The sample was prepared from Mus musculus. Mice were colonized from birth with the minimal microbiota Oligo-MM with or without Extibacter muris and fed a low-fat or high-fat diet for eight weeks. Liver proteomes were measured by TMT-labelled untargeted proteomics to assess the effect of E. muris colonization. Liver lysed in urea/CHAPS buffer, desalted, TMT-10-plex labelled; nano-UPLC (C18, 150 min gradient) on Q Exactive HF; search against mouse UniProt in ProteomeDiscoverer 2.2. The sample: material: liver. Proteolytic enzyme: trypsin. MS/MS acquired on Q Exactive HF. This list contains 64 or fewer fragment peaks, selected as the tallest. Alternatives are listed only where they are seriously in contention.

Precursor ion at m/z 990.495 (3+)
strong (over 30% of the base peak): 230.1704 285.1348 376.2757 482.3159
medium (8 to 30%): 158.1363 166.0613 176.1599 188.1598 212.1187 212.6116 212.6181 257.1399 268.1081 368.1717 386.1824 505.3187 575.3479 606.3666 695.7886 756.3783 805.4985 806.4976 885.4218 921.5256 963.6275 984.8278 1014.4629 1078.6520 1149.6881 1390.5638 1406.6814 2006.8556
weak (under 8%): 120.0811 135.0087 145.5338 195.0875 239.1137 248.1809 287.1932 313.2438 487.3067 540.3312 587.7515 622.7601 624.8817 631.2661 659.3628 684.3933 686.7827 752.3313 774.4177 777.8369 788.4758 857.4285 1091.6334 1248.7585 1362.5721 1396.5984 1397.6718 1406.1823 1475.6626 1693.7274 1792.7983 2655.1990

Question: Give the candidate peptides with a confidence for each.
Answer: FHTVRDEEC[+57.0215]SELSMVADK[+229.1629]TEK[+229.1629] (confident)

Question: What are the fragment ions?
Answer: {"376.28": "y1", "505.32": "y2", "606.37": "y3", "963.63": "y4", "482.32": "y4^2", "1078.65": "y5", "1149.69": "y6", "575.35": "y6^2", "1248.76": "y7", "624.88": "y7^2", "285.13": "b2", "386.18": "b3", "756.38": "b6", "885.42": "b7", "1014.46": "b8", "587.75": "b9^2", "631.27": "b10^2", "1390.56": "b11", "695.79": "b11^2", "752.33": "b12^2", "2006.86": "b17", "487.31": "y2-H2O", "368.17": "b3-H2O", "622.76": "b10-NH3^2", "686.78": "b11-H2O^2", "257.14": "a2", "857.43": "a7", "1362.57": "a11", "984.83": "p-NH3^3", "239.11": "HT internal", "120.08": "imm F", "230.17": "tag ion"}

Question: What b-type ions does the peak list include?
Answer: b2, b3, b6, b7, b8, b9, b10, b11, b12 and b17.